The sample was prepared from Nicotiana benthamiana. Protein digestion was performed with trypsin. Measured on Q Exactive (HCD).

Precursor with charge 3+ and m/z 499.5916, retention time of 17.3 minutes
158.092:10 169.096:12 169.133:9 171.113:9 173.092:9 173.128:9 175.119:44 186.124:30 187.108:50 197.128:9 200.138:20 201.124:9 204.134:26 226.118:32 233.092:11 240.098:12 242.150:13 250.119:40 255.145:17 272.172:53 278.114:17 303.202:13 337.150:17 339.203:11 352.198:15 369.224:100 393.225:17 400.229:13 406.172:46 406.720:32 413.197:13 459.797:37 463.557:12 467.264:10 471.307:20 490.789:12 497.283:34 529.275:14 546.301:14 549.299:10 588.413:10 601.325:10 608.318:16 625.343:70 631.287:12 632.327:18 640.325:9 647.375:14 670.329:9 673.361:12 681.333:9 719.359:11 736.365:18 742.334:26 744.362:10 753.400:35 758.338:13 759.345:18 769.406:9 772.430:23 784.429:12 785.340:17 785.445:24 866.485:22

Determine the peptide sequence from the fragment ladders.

Neutral mass 1495.753 Da (precursor m/z 499.5916, 3+).

y ladder, read from the C-terminal end, beginning with water plus a proton (19.018):
y1 175.119: +156.101 = R
y2 272.172: +97.053 = P
y3 369.224: +97.052 = P
y4 497.283: +128.059 = Q
y5 625.343: +128.060 = Q
y6 753.400: +128.057 = Q
y7 866.485: +113.085 = L/I
Mass difference, last y ion to MH+: 630.28 = a gap of unknown composition

The b-ion series, read from the N-terminus, with a start of 1.007 (one proton):
b2 278.114: +277.107 = maybe N + Y; order not shown
b3 406.172: +128.058 = Q
b5 631.287: +225.115 = maybe P + Q; order not shown
b6 744.362: +113.075 = L/I

What the steps support is [277.107 Da]Q[225.115 Da]LQQQPPR; they leave the rest open. L stands for leucine or isoleucine, which have the same mass.

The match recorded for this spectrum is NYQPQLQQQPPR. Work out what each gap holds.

- NY: calculated 277.106, observed 277.107
- PQ: calculated 225.111, observed 225.115
The peptide's calculated mass is 1495.753 Da.

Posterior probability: 99%
Ions assigned: y3 = 369.224, y5 = 625.343, y2 = 272.172, b3 = 406.172, y1 = 175.119, a2 = 250.119, y6 = 753.400, y4 = 497.283, int QP = 226.118, y7 = 866.485, y2-NH3 = 255.145, b2 = 278.114, y5-NH3 = 608.318, y3-NH3 = 352.198, y9²⁺ = 546.301, int QL = 242.150, b5 = 631.287, int PQL = 339.203, y1-NH3 = 158.092, b6 = 744.362, int QPQL = 467.264